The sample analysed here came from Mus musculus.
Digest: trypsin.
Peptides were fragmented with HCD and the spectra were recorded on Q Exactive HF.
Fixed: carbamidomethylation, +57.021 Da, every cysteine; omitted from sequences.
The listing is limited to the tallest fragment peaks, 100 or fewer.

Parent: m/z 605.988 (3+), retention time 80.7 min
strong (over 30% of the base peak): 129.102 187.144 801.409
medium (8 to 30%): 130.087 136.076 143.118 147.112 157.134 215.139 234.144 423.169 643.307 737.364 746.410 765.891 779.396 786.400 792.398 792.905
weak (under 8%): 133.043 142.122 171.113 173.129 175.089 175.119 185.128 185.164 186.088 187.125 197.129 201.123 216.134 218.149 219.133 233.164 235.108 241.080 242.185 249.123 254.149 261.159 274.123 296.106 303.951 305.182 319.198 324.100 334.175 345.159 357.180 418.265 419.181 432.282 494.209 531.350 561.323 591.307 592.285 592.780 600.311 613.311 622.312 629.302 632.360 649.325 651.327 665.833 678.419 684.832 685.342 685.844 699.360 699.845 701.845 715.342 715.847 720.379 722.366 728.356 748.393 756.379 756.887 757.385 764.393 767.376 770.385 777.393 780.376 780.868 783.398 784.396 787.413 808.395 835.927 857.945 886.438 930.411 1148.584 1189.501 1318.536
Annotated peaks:
147.112 y1 +K
234.144 y2 +S
305.182 y3 +A
418.265 y4 +I
531.350 y5 +I
678.419 y6 +F
622.312 y11^2
665.833 y12^2 +S
722.366 y13^2 +L
765.891 y14^2 +S
801.409 y15^2 +A
857.945 y16^2 +L
215.139 b2 +TL
129.102 y1-H2O
130.087 y1-NH3
216.134 y2-H2O
201.123 y4-NH3^2
613.311 y11-H2O^2
756.887 y14-H2O^2
757.385 y14-NH3^2
792.398 y15-H2O^2
792.905 y15-NH3^2
197.129 b2-H2O
187.144 a2
600.311 precursor-NH3^3
157.134 int LA-CO
185.128 int LA
233.164 int LF-CO
261.159 int LF
Putative IDs:
* TLASLSPETSLFIIASK + a potassium ion in place of a proton (+37.956 Da) (site open) (fairly confident)